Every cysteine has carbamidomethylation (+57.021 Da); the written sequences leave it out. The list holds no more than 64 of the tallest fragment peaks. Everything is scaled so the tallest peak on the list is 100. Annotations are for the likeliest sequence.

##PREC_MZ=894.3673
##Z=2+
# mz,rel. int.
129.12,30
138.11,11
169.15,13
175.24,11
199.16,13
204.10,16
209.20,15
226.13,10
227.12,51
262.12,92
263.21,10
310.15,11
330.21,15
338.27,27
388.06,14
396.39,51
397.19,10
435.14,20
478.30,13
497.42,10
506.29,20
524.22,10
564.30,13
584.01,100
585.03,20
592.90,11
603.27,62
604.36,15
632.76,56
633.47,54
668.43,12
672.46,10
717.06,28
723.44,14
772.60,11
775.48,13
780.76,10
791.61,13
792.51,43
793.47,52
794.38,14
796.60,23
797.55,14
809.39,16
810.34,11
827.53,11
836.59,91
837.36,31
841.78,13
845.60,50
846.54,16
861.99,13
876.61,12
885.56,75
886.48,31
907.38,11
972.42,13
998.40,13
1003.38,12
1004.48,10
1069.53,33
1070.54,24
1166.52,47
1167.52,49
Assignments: y1 at 175.24 | y2 at 262.12 | y5 at 603.27 | y7 at 907.38 | y9 at 1167.52 | y10++ at 632.76 | y11++ at 668.43 | y12++ at 717.06 | b2 at 227.12 | b5 at 524.22 | y7-H3PO4 at 809.39 | y8-H3PO4 at 972.42 | y9-H3PO4 at 1069.53 | y10-H3PO4 at 1166.52 | b2-H2O at 209.20 | b3-H2O at 338.27 | b4-H2O at 435.14 | b11-H3PO4++ at 592.90 | a2 at 199.16 | y4 or b5-H2O at 506.29 | precursor-H3PO4++ at 845.60 | precursor-H2O++ at 885.56 | y5 13C at 604.36
Candidate peptides:
#1 EPEPAPPYHS(+79.97)PEDSR, confident
PTMs: phosphorylation on S10; Molecular formula: C74H107N20O30P; Calculated mass: 1786.7200 Da; Mass error: +0.0 ppm; Intensity explained: 45%; Protein's organism: Homo sapiens; Observed mass: 1786.720 Da; Stretches of unproven order: E1-P2, P7-Y8, H9-S10, P11-D13

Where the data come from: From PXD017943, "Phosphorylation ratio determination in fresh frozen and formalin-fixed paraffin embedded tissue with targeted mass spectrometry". Derived from Homo sapiens. Recorded for this sample: material: fresh frozen brain tissue; clinical group: normal brain. Data were collected on Orbitrap Fusion Lumos. The fragment scans are low resolution (about ±0.5 m/z).